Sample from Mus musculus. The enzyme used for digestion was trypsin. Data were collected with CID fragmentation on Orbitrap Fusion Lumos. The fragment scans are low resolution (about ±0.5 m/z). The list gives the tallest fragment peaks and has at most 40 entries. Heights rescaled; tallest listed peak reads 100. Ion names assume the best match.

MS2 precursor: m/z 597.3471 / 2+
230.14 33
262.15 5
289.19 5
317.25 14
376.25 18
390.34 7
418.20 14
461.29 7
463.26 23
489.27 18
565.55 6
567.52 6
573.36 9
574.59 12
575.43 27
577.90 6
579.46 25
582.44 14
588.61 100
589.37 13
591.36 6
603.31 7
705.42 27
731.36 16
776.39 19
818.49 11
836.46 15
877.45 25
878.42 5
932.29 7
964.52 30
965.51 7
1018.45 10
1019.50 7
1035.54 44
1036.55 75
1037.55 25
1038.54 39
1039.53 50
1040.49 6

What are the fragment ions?
376.25: y(1)+
463.26: y(2)+
591.36: y(3)+
705.42: y(4)+
776.39: y(5)+
877.45: y(6)+
317.25: b(1)+
418.20: b(2)+
489.27: b(3)+
603.31: b(4)+
731.36: b(5)+
818.49: b(6)+
573.36: y(3)-H2O+
289.19: a(1)+
390.34: a(2)+
461.29: a(3)+
588.61: precursor-H2O++
878.42: y(6)+ isotope

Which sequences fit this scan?
[+229.1629]-STANQSK[+229.1629]
Reliability: 0.99

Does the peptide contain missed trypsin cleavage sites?
The peptide contains none.

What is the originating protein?
E3 ubiquitin-protein ligase Praja-1 (Pja1, O55176), residues 22 to 28.